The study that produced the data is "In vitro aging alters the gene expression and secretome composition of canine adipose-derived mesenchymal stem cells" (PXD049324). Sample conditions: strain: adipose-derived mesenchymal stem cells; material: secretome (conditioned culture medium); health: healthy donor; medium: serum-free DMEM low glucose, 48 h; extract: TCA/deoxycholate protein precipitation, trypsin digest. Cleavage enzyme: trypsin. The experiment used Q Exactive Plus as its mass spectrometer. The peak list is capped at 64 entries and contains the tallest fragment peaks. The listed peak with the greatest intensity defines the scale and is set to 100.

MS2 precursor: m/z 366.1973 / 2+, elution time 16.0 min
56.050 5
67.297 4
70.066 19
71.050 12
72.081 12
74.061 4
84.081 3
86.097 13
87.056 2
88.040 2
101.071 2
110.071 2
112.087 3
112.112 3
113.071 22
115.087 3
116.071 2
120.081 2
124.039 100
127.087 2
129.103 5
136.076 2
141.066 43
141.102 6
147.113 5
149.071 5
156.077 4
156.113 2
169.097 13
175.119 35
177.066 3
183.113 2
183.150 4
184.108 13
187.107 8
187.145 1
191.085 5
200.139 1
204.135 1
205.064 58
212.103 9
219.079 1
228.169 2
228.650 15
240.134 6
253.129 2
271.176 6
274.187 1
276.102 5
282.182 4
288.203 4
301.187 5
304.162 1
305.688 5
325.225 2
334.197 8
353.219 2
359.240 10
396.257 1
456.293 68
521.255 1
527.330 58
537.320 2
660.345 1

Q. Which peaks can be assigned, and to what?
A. 175.119 y1 | 288.203 y2 | 359.240 y3 | 456.293 y4 | 228.650 y4++ | 527.330 y5 | 205.064 b2 | 276.102 b3 | 271.176 y2-NH3 | 141.066 b2-CH4SO | 212.103 b3-CH4SO | 334.197 parent-CH4SO++ | 141.102 int(AP-CO) | 169.097 int(AP) | 191.085 int(M(ox)A-CO) | 219.079 int(M(ox)A) | 240.134 int(APA) | 282.182 int(PAL) | 353.219 int(APAL) | 70.066 imm. P | 86.097 imm. L/I | 112.087 imm. R-NH3

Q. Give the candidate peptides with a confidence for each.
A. GM(ox)APALR
Probability correct: 99%